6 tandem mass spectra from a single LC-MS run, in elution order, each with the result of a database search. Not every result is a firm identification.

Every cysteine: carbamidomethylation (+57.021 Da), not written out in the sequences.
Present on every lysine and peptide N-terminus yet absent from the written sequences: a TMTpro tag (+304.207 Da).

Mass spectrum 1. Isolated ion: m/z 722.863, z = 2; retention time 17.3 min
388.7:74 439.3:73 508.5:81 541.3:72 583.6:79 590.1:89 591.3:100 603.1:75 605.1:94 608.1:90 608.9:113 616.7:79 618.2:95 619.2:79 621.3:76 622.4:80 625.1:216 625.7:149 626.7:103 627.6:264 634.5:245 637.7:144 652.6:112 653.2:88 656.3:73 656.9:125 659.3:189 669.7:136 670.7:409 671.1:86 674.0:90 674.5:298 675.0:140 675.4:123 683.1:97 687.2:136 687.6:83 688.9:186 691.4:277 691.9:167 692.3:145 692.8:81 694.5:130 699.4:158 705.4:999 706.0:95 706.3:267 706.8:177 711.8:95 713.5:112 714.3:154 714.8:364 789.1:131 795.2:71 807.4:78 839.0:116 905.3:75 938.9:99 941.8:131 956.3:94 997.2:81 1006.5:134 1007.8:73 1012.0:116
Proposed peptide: no reliable match

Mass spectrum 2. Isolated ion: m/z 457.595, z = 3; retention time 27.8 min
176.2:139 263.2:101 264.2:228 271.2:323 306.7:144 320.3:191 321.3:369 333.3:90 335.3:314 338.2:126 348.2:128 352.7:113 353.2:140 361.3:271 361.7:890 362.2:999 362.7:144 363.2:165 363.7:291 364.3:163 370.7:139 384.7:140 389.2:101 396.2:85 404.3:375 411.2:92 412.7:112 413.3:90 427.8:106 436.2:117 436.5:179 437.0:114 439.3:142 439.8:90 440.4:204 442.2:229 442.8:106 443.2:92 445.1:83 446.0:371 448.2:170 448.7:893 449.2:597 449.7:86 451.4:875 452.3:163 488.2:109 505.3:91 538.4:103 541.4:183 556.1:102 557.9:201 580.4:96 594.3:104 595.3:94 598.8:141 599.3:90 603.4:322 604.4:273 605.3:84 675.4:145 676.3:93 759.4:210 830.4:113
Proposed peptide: VHAGVDVVDR
Chance of being right: 90%
Modifications: only the fixed ones; Calculated monoisotopic mass: 1369.7639 Da; Source protein: Ras guanyl-releasing protein 3 (RASGRP3, Q8IV61)
Peak annotations: 271.2 is b_2++; 306.7 is b_3++; 335.3 is b_4++; 384.7 is b_5++; 389.2 is y_3+; 404.3 is b_1+; 442.2 is b_6++; 488.2 is y_4+; 541.4 is b_2+ or b_8++; 598.8 is b_9++; 603.4 is y_5+; 759.4 is y_7+; 830.4 is y_8+

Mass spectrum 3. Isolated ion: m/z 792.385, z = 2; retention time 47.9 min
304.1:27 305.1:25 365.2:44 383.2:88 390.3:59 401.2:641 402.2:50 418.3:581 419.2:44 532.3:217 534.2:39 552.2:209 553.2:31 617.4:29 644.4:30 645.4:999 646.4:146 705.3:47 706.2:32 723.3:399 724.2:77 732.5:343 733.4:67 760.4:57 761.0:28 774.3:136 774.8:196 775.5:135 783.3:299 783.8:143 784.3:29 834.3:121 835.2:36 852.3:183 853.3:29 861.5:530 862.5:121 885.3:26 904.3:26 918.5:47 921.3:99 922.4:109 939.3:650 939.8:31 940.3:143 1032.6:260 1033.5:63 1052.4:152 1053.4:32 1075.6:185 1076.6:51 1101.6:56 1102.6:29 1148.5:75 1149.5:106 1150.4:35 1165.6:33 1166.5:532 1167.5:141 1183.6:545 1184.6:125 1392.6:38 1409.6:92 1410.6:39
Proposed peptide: none found

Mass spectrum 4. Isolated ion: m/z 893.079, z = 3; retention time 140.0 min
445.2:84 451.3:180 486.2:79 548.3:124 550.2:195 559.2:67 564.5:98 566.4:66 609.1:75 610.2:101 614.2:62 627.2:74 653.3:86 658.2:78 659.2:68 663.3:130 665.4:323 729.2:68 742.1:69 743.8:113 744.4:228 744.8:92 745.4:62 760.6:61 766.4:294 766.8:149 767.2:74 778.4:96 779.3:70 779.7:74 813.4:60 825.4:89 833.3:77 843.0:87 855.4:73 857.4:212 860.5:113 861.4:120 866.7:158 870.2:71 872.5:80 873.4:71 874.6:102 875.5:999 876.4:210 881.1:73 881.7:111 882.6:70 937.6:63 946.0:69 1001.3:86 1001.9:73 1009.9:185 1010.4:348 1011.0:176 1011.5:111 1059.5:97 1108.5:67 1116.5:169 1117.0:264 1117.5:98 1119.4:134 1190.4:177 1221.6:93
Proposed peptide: no peptide assigned

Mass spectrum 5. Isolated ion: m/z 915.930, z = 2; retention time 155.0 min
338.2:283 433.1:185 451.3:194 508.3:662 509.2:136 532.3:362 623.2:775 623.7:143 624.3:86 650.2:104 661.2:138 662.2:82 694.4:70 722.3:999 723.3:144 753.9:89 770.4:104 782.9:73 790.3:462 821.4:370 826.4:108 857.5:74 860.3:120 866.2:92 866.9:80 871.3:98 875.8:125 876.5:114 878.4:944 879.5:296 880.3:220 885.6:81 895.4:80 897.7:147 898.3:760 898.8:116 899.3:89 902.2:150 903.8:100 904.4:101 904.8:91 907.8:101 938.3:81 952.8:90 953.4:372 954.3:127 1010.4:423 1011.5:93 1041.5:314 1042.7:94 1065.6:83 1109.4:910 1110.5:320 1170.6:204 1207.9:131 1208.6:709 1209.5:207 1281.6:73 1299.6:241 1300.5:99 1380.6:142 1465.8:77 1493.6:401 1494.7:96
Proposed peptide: unidentified

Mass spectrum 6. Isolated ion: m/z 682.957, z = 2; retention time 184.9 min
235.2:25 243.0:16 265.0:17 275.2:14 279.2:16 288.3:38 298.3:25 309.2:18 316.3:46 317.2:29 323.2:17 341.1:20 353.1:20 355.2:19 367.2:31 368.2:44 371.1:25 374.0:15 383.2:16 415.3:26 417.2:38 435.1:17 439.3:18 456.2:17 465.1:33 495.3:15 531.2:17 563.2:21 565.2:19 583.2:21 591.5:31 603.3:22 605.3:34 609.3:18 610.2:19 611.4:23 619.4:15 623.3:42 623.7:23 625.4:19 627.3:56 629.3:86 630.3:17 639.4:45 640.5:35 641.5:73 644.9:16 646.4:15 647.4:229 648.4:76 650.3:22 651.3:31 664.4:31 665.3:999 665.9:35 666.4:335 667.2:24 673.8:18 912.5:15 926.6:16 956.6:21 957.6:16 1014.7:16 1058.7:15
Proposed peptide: unknown

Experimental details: The sample material stems from Homo sapiens. Conditions of this sample: strain: Ramos; material: cells; extract: streptavidin enrichment of probe-labelled proteins (protein-directed ABPP); method: TMT multiplex, MS3, Orbitrap; multiplexed conditions: DMSO or competitors FWG-1A, FWG-1B, FWG-2A, FWG-2B (50 µM, 3 h) followed by alkyne probes FWG-3A, FWG-3B, FWG-4A, FWG-4B (10 µM, 1 h); fraction: 04. The proteins had been digested by trypsin. Ions fragmented via CID. Fragment masses are of low resolution, good to about 0.5 m/z.